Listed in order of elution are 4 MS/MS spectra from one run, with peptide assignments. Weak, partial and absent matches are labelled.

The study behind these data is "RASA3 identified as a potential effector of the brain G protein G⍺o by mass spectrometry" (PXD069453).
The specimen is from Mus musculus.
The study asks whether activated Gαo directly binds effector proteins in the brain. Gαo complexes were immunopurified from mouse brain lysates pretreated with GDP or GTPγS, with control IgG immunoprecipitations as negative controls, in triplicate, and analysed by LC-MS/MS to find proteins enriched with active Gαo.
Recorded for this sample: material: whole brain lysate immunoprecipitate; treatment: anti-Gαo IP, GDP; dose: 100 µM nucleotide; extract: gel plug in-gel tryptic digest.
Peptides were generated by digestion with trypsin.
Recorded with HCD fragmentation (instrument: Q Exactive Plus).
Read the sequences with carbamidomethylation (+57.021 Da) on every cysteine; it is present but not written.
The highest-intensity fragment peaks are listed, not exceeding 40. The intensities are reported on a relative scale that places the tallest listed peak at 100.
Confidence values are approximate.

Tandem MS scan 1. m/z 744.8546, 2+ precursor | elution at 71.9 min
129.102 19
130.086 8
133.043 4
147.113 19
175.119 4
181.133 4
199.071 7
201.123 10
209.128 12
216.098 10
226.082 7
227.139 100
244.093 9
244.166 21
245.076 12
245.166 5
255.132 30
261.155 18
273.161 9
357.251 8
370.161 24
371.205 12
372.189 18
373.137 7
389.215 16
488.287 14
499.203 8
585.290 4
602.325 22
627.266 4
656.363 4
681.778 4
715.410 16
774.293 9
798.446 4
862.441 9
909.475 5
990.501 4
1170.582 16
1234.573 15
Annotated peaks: 129.102 (y1-H2O) | 130.086 (y1-NH3) | 147.113 (y1) | 227.139 (a2) | 245.076 (int DE) | 255.132 (b2) | 261.155 (y2) | 370.161 (b3) | 371.205 (y3-H2O) | 372.189 (y3-NH3) | 373.137 (int DEQ) | 389.215 (y3) | 488.287 (y4) | 499.203 (b4) | 602.325 (y5) | 627.266 (b5) | 715.410 (y6) | 774.293 (b6) | 798.446 (y7-CH4SO) | 862.441 (y7) | 990.501 (y8) | 1170.582 (y10-CH4SO) | 1234.573 (y10)
Candidate sequences:
1) (+26)-EVDEQM(ox)LNVQNK	fairly high, 90%

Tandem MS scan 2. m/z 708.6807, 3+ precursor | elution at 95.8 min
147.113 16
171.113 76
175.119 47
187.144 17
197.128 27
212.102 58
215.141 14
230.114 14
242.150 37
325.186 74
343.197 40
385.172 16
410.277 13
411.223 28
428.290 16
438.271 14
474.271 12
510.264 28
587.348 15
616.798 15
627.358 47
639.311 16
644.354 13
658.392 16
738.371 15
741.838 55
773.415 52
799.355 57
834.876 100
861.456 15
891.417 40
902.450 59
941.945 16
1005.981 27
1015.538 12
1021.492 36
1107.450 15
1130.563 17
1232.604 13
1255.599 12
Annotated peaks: 171.113 (b2) | 175.119 (y1) | 187.144 (int TL-CO) | 197.128 (int TL-H2O) | 212.102 (int GAT-H2O) | 215.141 (int TL) | 230.114 (int GAT) | 242.150 (b3) | 325.186 (b4-H2O) | 343.197 (b4) | 438.271 (b5-H2O) | 510.264 (y4) | 639.311 (y5) | 738.371 (y6) | 741.838 (y13 2+) | 799.355 (y14 2+) | 834.876 (y15 2+) | 891.417 (y16 2+) | 941.945 (y17 2+) | 1005.981 (y19 2+)
Candidate sequences:
1) LGATLAN(deam)GDRSEEAVEAYTR	high, 98%

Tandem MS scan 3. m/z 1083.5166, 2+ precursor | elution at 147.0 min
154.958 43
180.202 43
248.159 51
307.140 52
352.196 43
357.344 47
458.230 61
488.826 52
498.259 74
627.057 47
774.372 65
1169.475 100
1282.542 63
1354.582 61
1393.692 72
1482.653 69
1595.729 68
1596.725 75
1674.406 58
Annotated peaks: 248.159 (y2) | 458.230 (b4) | 498.259 (y4) | 774.372 (y6) | 1169.475 (y10) | 1282.542 (y11) | 1482.653 (y13) | 1595.729 (y14) | 1596.725 (y14 isotope)
Candidate sequences:
1) VTEQLIEAISNGDFESYTK with a sodium ion in place of a proton (+21.982 Da); the site is not settled	low, 40%

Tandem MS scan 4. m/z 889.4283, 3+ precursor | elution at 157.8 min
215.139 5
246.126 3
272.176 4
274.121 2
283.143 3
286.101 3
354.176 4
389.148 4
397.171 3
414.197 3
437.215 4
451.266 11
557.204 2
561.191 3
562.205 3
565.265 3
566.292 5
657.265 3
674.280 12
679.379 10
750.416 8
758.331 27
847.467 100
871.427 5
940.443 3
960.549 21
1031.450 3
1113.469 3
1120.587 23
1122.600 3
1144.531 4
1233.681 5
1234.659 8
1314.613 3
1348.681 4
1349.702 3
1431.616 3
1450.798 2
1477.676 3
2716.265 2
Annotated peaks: 215.139 (a2) | 246.126 (int LC-CO) | 274.121 (int LC) | 354.176 (int PGAGA) | 389.148 (int DLC) | 397.171 (b4-H2O) | 451.266 (y3) | 557.204 (b5-H2O) | 566.292 (y4) | 674.280 (b6) | 679.379 (y5) | 750.416 (y6) | 847.467 (y7) | 960.549 (y8) | 1120.587 (y9) | 1233.681 (y10) | 1348.681 (y11) | 1431.616 (b15)
Candidate sequences:
1) EIGDCVPGAGATSTDLCLPALDYLR picked at isotope +2	fairly high, 90%